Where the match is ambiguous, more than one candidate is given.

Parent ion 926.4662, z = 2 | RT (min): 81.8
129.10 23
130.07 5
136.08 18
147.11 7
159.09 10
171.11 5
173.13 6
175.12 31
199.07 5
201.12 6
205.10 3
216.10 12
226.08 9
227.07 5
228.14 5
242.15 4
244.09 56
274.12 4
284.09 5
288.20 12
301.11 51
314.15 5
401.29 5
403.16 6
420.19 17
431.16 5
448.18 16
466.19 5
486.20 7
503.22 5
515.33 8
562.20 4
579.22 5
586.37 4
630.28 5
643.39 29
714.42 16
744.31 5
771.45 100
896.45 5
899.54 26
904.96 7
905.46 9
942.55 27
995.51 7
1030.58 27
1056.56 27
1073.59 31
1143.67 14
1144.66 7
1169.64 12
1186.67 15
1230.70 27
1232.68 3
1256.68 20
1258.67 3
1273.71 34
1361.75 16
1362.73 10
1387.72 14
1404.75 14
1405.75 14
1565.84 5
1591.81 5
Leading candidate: NEGFMSLMK[+43.0058]GAGANILR, good
Molecular formula: C78H130N24O24S2
Calculated monoisotopic mass: 1850.9131 Da
Precursor mass error: +2.5 ppm
Share of listed intensity explained: 69%
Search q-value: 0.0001
From protein: ADP/ATP translocase (DPMN_023716, A0A9D4RBM8)
Position in protein: 267-283
Order not shown by the fragments: N1-E2
Ion assignments: y8+ at 771.45; b2+ at 244.09; b3+ at 301.11; y12+ at 1273.71; y10+ at 1073.59; y1+ at 175.12; y6+ at 643.39; y9+ at 942.55; y10-NH3+ at 1056.56; y12-NH3+ at 1256.68; a4+ at 420.19; b4+ at 448.18; y7+ at 714.42; y11+ at 1186.67; y13+ isotope at 1405.75; y13+ at 1404.75; y13-NH3+ at 1387.72; y11-NH3+ at 1169.64; y2+ at 288.20; a2+ at 216.10; b2-H2O+ at 226.08; y4+ at 515.33; internal SL at 201.12; internal SL-CO at 173.13; internal NI at 228.14; b3-NH3+ at 284.09; b2-NH3+ at 227.07; b4-NH3+ at 431.16; b5+ at 579.22; y15-NH3+ at 1591.81; y3+ at 401.29; b5-NH3+ at 562.20; y5+ at 586.37; internal GF at 205.10

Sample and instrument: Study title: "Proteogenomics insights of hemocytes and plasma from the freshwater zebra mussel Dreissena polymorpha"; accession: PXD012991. The sample under study is from Dreissena polymorpha. Digestion protease: trypsin. Measurements were performed with Q Exactive as the instrument.